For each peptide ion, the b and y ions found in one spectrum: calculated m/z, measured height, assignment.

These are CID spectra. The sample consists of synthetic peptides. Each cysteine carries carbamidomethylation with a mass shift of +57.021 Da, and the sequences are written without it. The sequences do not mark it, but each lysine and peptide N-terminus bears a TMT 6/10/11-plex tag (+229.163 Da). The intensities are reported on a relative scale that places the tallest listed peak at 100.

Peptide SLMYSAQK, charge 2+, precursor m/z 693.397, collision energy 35
317.202 33 b1
331.705 1 y4^2+
376.276 43 y1
430.286 50 b2
504.334 29 y2
561.327 82 b3
575.371 35 y3
662.403 92 y4
724.390 49 b4
811.422 35 b5
825.467 100 y5
882.459 27 b6
956.507 71 y6
1010.518 38 b7
1069.591 40 y7

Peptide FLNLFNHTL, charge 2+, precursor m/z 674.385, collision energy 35
233.150 2 y2
370.208 8 y3
372.706 3 y6^2+
377.239 4 b1
429.727 6 y7^2+
484.251 6 y4
486.269 13 y8^2+
490.323 5 b2
558.314 51 b7^2+
604.366 8 b3
608.837 100 b8^2+
631.320 7 y5
717.450 16 b4
744.404 2 y6
858.447 3 y7
864.518 28 b5
971.531 3 y8
978.561 59 b6
1115.620 7 b7

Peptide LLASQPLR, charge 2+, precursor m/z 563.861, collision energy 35
175.119 20 y1
288.203 1 y2
343.254 58 b1
385.256 18 y3
456.338 45 b2
513.314 5 y4
527.375 38 b3
600.346 23 y5
614.407 20 b4
671.383 51 y6
742.466 100 b5
784.468 84 y7
839.519 5 b6
952.603 38 b7

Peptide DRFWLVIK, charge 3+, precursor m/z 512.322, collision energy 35
245.184 8 y2^2+
251.153 16 b2^2+
324.687 4 b3^2+
345.197 10 b1
376.276 61 y1
417.727 19 b4^2+
444.299 3 y5^2+
474.269 53 b5^2+
489.360 100 y2
501.298 8 b2
523.803 20 b6^2+
580.345 26 b7^2+
588.428 51 y3
595.884 21 y7^2+
648.367 3 b3
701.512 17 y4
834.446 3 b4
887.592 5 y5
947.530 7 b5
1034.660 3 y6
1046.599 5 b6
1159.682 3 b7

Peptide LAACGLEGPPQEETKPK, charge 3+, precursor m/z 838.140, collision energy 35
343.254 20 b1
376.276 11 y1
414.291 23 b2
415.797 6 y3^2+
466.321 27 y4^2+
473.328 93 y2
485.328 22 b3
530.842 24 y5^2+
595.363 7 y6^2+
645.359 19 b4
659.393 4 y7^2+
702.381 29 b5
707.919 16 y8^2+
756.445 60 y9^2+
784.956 100 y10^2+
815.465 37 b6
830.586 4 y3
849.477 14 y11^2+
906.019 4 y12^2+
931.634 19 y4
934.530 17 y13^2+
944.507 90 b7
1001.529 69 b8
1014.545 29 y14^2+
1020.545 93 b15^2+
1050.064 16 y15^2+
1060.677 17 y5
1069.072 2 b16^2+
1085.583 42 y16^2+
1098.582 5 b9
1189.719 11 y6
1317.778 3 y7
1323.693 4 b11
1414.831 17 y8
1452.735 7 b12
1511.883 6 y9
1568.905 7 y10
1581.778 7 b13
1682.826 3 b14
1697.947 3 y11

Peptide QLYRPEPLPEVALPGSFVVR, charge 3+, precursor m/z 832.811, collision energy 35
358.229 5 b1
381.219 5 y7^2+
395.742 5 b4^2+
444.269 4 b5^2+
471.313 7 b2
473.279 3 y9^2+
508.790 39 b6^2+
520.324 2 y4
557.316 8 b7^2+
587.335 3 y11^2+
607.356 4 y5
613.858 28 b8^2+
634.376 5 b3
635.861 6 y12^2+
662.385 7 b9^2+
664.378 7 y6
726.906 39 b10^2+
761.430 100 y7
776.440 50 b11^2+
790.477 9 b4
805.451 4 y15^2+
811.959 73 b12^2+
853.977 6 y16^2+
868.501 85 b13^2+
874.515 15 y8
887.530 1 b5
917.027 2 b14^2+
932.028 3 y17^2+
945.552 28 y9
989.054 6 b16^2+
1013.560 10 y18^2+
1016.573 4 b6
1044.620 20 y10
1062.588 14 b17^2+
1070.102 22 y19^2+
1112.122 6 b18^2+
1113.625 1 b7
1161.657 14 b19^2+
1173.663 4 y11
1226.709 13 b8
1270.715 20 y12
1383.799 1 y13
1452.805 2 b10
1480.852 14 y14
1551.873 1 b11
1622.910 3 b12
1706.948 2 y16
1735.994 5 b13